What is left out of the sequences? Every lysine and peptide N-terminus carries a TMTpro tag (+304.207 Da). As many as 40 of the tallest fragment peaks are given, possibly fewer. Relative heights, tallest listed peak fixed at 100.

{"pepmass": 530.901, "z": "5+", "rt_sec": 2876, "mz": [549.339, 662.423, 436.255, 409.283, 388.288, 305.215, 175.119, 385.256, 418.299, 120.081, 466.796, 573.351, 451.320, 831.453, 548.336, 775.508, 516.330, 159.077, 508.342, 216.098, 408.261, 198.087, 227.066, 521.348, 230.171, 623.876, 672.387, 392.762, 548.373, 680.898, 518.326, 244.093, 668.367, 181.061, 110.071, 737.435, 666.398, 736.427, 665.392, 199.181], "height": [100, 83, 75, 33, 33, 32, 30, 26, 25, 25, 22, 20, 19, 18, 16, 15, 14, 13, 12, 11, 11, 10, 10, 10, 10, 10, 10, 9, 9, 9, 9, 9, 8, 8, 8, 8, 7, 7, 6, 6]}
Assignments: 175.119 y1, 385.256 y3, 409.283 y4^2+, 466.796 y5^2+, 516.330 y6^2+, 573.351 y7^2+, 623.876 y8^2+, 680.898 y9^2+, 436.255 b1, 549.339 b2, 662.423 b3, 775.508 b4, 672.387 y9-NH3^2+, 408.261 a1, 521.348 a2, 198.087 SQ-H2O internal, 216.098 SQ internal, 244.093 QD internal, 548.336 DK internal, 305.215 tag ion
Best hit: MILIQDGSQNTNVDKPLR
Match probability: 0.99
Modifications: only the fixed ones
Intensity explained: 68%
Cleavages seen: 12 of 17
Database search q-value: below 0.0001
Protein: Far upstream element-binding protein 2 (KHSRP, Q92945)
Location: 267-284
Taxon: Homo sapiens
Order taken from the database: Q5-Q9, P16-L17

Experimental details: The sample analysed here came from Homo sapiens. The protease here was trypsin. Fragment spectra were generated by HCD and measured on Orbitrap Exploris 480.